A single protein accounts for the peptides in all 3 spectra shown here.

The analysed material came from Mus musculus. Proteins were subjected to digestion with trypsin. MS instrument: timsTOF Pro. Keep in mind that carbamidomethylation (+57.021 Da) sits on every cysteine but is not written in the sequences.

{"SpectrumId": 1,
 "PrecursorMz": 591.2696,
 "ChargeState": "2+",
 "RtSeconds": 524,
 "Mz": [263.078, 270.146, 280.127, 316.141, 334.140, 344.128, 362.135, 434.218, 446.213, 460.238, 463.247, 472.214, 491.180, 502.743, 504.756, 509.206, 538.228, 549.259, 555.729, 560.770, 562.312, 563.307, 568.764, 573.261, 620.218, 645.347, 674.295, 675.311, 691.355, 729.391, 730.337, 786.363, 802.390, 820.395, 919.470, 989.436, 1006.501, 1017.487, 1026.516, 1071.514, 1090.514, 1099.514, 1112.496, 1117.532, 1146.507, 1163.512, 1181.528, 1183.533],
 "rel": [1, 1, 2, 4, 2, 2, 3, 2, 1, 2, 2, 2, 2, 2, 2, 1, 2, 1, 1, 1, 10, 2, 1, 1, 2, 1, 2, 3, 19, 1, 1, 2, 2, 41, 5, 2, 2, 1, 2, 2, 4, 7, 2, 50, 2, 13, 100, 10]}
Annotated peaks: {"a(3)": 334.140, "b(3)-H2O": 344.128, "b(3)": 362.135, "y(3)-NH3": 446.213, "y(7)^2": 460.238, "y(3)": 463.247, "b(4)": 491.180, "b(8)-H2O^2": 509.206, "y(4)": 562.312, "b(5)": 620.218, "y(5)": 691.355, "y(6)-H2O": 802.390, "y(6)": 820.395, "y(7)": 919.470, "y(8)": 1006.501, "p": 1181.528}
Likeliest peptide: (fo)-M(ox)SVEEVCRK (0.90)

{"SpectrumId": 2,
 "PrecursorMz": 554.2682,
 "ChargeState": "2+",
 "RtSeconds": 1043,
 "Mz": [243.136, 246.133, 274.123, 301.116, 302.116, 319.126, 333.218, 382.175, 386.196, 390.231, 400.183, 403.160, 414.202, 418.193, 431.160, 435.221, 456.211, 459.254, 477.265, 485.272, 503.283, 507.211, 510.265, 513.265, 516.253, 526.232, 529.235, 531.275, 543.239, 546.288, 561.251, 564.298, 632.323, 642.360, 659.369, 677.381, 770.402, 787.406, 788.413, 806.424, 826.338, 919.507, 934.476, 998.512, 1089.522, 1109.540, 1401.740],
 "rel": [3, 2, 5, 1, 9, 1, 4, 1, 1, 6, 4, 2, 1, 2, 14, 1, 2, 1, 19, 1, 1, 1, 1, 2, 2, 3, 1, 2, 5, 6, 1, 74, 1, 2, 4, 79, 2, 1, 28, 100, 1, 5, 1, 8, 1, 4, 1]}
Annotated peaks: {"a(2)": 274.123, "b(2)": 302.116, "internal SSGS": 319.126, "y(4)": 390.231, "a(3)": 403.160, "b(3)": 431.160, "y(5)-H2O": 459.254, "y(5)": 477.265, "b(4)-H2O": 526.232, "y(6)-H2O": 546.288, "y(6)": 564.298, "y(7)-H2O": 659.369, "y(7)": 677.381, "y(8)-H2O": 788.413, "y(8)": 806.424, "y(9)": 919.507}
Likeliest peptide: (fo)-CIELSSGSVK (0.90)

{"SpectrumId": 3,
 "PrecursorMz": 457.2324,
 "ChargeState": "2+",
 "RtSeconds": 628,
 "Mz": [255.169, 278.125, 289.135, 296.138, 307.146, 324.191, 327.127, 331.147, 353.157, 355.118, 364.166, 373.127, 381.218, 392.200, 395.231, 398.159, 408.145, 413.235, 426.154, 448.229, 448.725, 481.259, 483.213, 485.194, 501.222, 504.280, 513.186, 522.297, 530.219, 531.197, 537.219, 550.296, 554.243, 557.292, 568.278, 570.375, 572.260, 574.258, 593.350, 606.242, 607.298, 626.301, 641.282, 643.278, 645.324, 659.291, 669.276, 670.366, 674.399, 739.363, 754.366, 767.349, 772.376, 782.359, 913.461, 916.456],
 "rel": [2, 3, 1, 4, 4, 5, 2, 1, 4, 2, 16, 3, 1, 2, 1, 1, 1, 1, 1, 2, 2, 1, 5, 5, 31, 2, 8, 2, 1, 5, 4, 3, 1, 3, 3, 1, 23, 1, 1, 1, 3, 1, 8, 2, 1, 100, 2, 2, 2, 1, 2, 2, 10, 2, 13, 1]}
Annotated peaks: {"b(2)": 255.169, "y(2)": 307.146, "b(3)-H2O": 324.191, "internal SAHG": 353.157, "internal HGC": 355.118, "y(3)": 364.166, "b(4)-H2O": 395.231, "b(4)": 413.235, "internal AHGC": 426.154, "p-H2O^2": 448.229, "y(4)-H2O": 483.213, "y(4)": 501.222, "b(5)": 550.296, "y(5)": 572.260, "y(6)-H2O": 641.282, "y(6)": 659.291, "y(7)-H2O": 754.366, "b(7)": 767.349, "y(7)": 772.376}
Likeliest peptide: (fo)-IISAHGCK (0.85)

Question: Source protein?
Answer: Sodium/potassium-transporting ATPase subunit alpha-3 (Atp1a3, Q6PIC6).

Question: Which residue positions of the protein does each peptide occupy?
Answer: MSVEEVCRK (36-44), IISAHGCK (195-202), CIELSSGSVK (449-458).

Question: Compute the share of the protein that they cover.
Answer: Sequence coverage is 3% (27 of 1013 residues).